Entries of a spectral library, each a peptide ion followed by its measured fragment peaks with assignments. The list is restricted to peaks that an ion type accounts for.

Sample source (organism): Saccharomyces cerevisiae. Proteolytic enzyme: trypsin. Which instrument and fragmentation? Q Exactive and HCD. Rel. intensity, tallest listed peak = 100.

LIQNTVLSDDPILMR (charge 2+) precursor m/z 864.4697
175.12 9 y1
183.15 2 int. PI-CO
198.09 2 int. NT-H2O
199.18 21 a2
211.14 2 int. PI
216.10 2 int. NT
227.17 5 b2
242.15 3 int. IQ
243.11 10 int. QN
306.16 3 y2
326.14 4 int. QNT-H2O
344.15 3 int. QNT
355.23 5 b3
419.24 4 y3
552.31 4 b5-H2O
629.38 100 y5
651.37 3 b6-H2O
742.88 3 y13-NH3^2
744.41 20 y6
859.43 10 y7
946.46 38 y8
1041.54 3 y9-H2O
1059.55 63 y9
1158.63 22 y10
1259.66 15 y11
1356.68 3 y12-NH3
How sure: 0.99